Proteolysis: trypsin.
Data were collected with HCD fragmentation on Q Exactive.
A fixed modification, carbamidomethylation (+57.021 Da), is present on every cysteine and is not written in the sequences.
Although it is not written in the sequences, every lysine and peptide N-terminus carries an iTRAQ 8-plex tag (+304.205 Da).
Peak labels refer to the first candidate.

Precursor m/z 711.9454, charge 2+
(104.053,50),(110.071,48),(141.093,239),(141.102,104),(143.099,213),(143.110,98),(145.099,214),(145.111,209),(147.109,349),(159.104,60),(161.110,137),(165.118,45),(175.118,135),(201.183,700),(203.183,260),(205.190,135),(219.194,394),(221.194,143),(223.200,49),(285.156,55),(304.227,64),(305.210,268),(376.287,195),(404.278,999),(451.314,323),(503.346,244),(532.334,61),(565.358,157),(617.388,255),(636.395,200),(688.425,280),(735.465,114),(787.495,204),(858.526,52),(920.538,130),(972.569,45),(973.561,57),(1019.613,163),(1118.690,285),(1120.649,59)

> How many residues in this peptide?
Peptide length = 8 residues.

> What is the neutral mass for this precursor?
Mass (neutral) 1421.876 Da, computed as (m/z − 1.00728) × 2.

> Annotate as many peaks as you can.
| m/z | ion |
|---|---|
| 451.314 | y1 |
| 565.358 | y2 |
| 636.395 | y3 |
| 735.465 | y4 |
| 920.538 | y6 |
| 1019.613 | y7 |
| 404.278 | b1 |
| 503.346 | b2 |
| 617.388 | b3 |
| 688.425 | b4 |
| 787.495 | b5 |
| 858.526 | b6 |
| 972.569 | b7 |
| 376.287 | a1 |
| 285.156 | internal VNA |
| 305.210 | tag ion |

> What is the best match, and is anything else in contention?
VVNAVANK
Match probability: 99%

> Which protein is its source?
Mitochondrial-processing peptidase subunit beta (PCOR1329_LOCUS14155, A0ABN9T019, Prorocentrum cordatum), residues 313 to 320.